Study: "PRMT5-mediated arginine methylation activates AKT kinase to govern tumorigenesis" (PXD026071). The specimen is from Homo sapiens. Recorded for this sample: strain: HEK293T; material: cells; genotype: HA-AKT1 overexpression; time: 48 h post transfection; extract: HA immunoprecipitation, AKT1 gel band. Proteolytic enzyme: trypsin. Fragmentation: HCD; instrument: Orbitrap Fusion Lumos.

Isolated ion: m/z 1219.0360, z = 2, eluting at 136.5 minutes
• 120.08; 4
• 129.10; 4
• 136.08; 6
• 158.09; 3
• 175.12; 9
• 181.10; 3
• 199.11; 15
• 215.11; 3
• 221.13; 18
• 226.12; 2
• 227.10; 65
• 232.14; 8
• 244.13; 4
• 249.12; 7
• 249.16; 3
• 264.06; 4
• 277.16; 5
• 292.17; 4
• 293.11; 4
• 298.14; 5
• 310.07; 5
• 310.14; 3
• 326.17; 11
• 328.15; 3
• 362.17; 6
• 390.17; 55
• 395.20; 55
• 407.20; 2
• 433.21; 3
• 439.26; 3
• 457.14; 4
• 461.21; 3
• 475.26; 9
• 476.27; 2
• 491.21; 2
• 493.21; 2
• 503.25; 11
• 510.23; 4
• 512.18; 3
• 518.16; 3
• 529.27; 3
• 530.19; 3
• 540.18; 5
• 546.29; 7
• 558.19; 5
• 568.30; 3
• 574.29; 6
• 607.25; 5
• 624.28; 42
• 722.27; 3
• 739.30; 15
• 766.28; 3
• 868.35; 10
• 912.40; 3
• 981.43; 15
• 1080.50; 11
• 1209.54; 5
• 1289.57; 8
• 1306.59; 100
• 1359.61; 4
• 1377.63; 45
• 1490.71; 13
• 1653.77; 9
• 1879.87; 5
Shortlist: {"TFC(triox)GTPEYLAPEVLEDNDYGR": "fairly high, 90%"}
Modified residues: trioxidation on C3
Calculated monoisotopic mass: 2436.0427 Da
Precursor neutral mass: 2436.057 Da
Identified fragments: y11 1306.59, internal-PE 227.10, internal-PEY 390.17, y3 395.20, y12 1377.63, y5 624.28, a2 221.13, y8 981.43, y6 739.30, internal-TP 199.11, y13 1490.71, internal-PEV 326.17, y9 1080.50, internal-PEYL 503.25, y7 868.35, y1 175.12, y14 1653.77, y11-NH3 1289.57, y2 232.14, b2 249.12, imm. Y 136.08, internal-PEYLA 574.29, y16 1879.87, b5-H2O 540.18, y10 1209.54, internal-APE 298.14, internal-YL 277.16, b5 558.19, y5-NH3 607.25, internal-C(triox)GT 310.07, y12-H2O 1359.61, y4 510.23, b4 457.14, internal-EY 293.11, imm. F 120.08, y1-NH3 158.09, internal-TPE-H2O 310.14, b7-H2O 766.28, y2-NH3 215.11, y6-NH3 722.27, internal-YL-CO 249.16, internal-PEVLE 568.30, internal-TP-H2O 181.10, internal-TPE 328.15, a5 530.19, internal-PEVL 439.26, y4-NH3 493.21, internal-TPEY 491.21